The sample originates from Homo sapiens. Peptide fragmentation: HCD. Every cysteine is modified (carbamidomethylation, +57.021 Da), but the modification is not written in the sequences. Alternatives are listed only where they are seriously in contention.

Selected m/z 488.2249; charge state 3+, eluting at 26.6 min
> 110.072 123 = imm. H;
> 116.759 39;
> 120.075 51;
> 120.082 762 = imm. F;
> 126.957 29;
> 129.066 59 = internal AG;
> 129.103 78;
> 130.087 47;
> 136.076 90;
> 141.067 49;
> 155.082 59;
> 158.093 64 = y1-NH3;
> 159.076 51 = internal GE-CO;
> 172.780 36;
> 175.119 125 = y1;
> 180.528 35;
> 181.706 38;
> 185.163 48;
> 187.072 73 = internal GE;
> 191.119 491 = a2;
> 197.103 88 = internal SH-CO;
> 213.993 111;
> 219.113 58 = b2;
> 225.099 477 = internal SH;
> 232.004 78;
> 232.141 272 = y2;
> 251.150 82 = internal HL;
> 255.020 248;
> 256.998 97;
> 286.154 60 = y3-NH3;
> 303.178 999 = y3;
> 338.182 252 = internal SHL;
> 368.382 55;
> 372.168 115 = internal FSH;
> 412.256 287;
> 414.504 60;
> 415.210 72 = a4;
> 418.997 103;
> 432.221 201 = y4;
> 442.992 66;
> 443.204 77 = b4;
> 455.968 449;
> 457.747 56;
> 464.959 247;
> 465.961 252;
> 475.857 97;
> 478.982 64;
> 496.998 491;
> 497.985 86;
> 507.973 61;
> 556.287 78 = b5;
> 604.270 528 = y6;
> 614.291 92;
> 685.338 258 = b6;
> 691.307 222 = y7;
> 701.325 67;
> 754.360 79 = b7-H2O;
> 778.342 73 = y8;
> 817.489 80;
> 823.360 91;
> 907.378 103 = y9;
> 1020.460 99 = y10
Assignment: AFSHLESSDGEAGR
Chance of being right: 99%
Modifications: none
Chemical formula: C60H91N19O24
Monoisotopic mass: 1461.6484 Da
Mass error: +3.0 ppm
Bond coverage: 10 of 13
From protein: Adhesion G protein-coupled receptor E5 (ADGRE5, P48960)
Residues: 465-478